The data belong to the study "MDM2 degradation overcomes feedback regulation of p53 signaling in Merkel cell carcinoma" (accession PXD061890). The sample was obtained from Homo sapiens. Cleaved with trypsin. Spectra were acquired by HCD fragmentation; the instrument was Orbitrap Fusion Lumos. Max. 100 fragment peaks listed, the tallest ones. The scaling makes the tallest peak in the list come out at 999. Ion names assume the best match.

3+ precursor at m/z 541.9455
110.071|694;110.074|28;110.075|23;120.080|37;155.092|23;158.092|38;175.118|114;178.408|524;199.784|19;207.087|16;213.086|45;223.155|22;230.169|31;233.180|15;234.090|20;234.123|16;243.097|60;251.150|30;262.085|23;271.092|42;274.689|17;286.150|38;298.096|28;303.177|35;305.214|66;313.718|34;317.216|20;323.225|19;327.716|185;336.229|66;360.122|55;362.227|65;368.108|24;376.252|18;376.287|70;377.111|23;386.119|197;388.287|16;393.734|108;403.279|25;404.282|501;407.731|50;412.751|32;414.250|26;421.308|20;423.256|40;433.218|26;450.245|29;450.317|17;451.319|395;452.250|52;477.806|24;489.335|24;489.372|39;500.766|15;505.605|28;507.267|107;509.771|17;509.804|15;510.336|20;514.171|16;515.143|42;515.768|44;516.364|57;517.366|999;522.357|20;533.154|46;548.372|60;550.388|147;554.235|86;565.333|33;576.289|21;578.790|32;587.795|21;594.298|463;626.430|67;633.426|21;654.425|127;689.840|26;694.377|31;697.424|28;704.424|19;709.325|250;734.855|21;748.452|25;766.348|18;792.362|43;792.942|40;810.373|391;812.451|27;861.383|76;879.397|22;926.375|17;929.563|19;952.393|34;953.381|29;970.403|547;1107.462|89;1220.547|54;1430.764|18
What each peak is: 110.071 imm(H), 120.080 imm(F), 158.092 y1-NH3, 175.118 y1, 223.155 internal LH-CO, 234.090 internal C(+57.02)T-CO, 251.150 internal LH, 262.085 internal C(+57.02)T, 286.150 y3-NH3, 298.096 internal HC(+57.02), 303.177 y3, 305.214 intact tag, 327.716 b3(2+), 376.287 a1, 377.111 internal C(+57.02)TD, 404.282 b1, 407.731 b4(2+), 433.218 y4-NH3, 450.245 y4, 489.372 a2, 507.267 y5, 514.171 internal HC(+57.02)TD, 515.768 b6(2+), 517.366 b2, 554.235 y10(2+), 576.289 y6-H2O, 578.790 b8-H2O(2+), 587.795 b8(2+), 594.298 y6, 626.430 a3, 654.425 b3, 689.840 b10(2+), 709.325 y7, 792.362 y8-H2O, 810.373 y8, 952.393 y9-H2O, 953.381 y9-NH3, 970.403 y9, 1107.462 y10, 1220.547 y11
Best candidate: (+304.21)-VLHC(+57.02)TDSGFGAR (0.99)
Mods: a TMTpro tag on the N-terminus and carbamidomethylation on C4
Molecular formula: C63[13C]7H111N19[15N]2O21S
Calculated monoisotopic mass: 1622.8160 Da
Intensity explained: 65%
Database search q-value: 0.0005
From protein: Large proline-rich protein BAG6 (BAG6, P46379)
Protein positions: 853-864